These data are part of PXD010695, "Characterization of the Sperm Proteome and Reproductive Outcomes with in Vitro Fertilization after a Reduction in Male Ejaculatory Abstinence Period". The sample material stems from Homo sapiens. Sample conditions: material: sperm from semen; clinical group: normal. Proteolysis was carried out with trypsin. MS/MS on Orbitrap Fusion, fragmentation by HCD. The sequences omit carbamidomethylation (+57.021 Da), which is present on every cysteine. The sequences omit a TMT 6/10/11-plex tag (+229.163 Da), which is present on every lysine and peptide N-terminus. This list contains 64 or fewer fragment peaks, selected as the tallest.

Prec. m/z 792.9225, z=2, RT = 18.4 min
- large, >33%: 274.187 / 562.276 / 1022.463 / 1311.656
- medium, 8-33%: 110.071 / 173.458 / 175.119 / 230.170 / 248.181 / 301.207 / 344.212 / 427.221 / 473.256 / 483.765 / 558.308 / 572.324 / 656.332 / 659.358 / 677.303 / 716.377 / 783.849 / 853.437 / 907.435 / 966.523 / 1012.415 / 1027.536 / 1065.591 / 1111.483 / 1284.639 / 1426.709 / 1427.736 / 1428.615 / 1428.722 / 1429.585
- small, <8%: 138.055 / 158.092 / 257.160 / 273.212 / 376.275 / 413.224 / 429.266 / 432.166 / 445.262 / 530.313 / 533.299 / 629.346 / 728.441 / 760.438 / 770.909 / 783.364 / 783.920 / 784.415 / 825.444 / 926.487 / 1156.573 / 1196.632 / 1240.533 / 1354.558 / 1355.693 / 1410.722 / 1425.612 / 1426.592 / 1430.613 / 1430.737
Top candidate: AQETGHLVMDVR [99%]
Modified residues: only the fixed ones
Formula: C64[13C]4H114N19[15N]O21S
Theoretical neutral mass: 1583.8293 Da
Precursor mass error: +0.7 ppm
Matched intensity: 51%
Cleavages seen: 11 of 11
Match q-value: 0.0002
From protein: LIM domain only protein 7 (LMO7, Q8WWI1)
Position in protein: 1111-1122
Peak annotations: 274.187 -> y2 | 1311.656 -> b10 | 230.170 -> cleaved tag | 175.119 -> y1 | 427.221 -> b6 2+ | 853.437 -> b6 | 301.207 -> b1 | 966.523 -> b7 | 656.332 -> b10 2+ | 1065.591 -> b8 | 558.308 -> b3 | 483.765 -> b7 2+ | 716.377 -> b5 | 1284.639 -> y11 | 110.071 -> H immonium | 1027.536 -> y9 | 659.358 -> b4 | 784.415 -> precursor-NH3 2+ | 429.266 -> b2 | 1156.573 -> y10 | 273.212 -> a1 | 533.299 -> b8 2+ | 530.313 -> a3 | 158.092 -> y1-NH3 | 1410.722 -> b11 | 825.444 -> a6 | 926.487 -> y8 | 783.920 -> precursor-H2O 2+ | 257.160 -> y2-NH3 | 1196.632 -> b9